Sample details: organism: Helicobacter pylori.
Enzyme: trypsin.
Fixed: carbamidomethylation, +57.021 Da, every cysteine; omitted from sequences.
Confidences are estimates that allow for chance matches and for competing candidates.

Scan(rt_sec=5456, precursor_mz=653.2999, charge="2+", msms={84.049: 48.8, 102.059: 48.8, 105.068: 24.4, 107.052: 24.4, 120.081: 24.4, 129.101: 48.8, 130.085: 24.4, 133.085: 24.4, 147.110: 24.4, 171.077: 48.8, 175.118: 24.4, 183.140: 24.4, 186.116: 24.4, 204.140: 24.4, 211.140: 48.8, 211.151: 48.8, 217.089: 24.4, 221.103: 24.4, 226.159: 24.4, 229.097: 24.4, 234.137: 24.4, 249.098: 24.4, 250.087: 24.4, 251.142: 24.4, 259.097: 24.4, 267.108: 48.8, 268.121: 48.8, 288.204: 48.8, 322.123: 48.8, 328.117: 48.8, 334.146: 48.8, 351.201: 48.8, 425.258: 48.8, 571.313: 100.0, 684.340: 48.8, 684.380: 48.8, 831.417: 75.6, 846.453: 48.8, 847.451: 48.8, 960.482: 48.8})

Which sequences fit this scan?
ESEEFMQHLR (99%)

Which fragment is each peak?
{"y6": 831.42, "a1": 102.06, "y2": 288.20, "b3-H2O": 328.12, "y3": 425.26, "y5": 684.38, "y7": 960.48, "imm F": 120.08, "y1": 175.12, "b2": 217.09}

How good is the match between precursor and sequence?
The deviation from the calculated m/z of 653.2982 is +2.5 ppm.

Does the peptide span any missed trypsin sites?
It has none.